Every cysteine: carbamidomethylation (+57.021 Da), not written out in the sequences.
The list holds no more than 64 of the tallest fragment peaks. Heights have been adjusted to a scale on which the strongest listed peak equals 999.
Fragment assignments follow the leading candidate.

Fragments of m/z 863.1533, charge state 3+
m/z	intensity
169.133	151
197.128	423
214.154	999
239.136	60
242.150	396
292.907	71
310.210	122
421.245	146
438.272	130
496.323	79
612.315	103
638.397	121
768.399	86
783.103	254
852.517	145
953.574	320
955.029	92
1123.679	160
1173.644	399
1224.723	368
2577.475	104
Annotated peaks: 496.323 is y4; 638.397 is y6; 852.517 is y8; 953.574 is y9; 1123.679 is y11; 1224.723 is y12; 955.029 is y19²⁺; 1173.644 is y23²⁺; 242.150 is b2; 438.272 is b4; 421.245 is b4-NH3; 214.154 is a2; 169.133 is int(PV-CO); 197.128 is int(PV); 310.210 is int(IPV)
Top candidate: QIPVLQTNN[Deamidated]GPSLTGLTTIAAHLVK
Conf.: 75%
Lower-ranked matches: QIPVLQTN[Deamidated]NGPSLTGLTTIAAHLVK (prob. 15%)
The site of the modification is ambiguous.
Source protein: Eukaryotic translation elongation factor 1 epsilon-1 (EEF1E1, O43324); Protein positions: 29-53; Taxon: Homo sapiens; Measured neutral mass: 2586.438 Da

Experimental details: Source species: Homo sapiens. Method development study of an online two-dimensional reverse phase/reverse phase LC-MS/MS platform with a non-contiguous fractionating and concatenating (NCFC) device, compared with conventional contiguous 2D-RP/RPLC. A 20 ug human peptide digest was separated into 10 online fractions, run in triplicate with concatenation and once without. Sample conditions: fraction: 01. Digest: trypsin. Fragment ions were generated by HCD.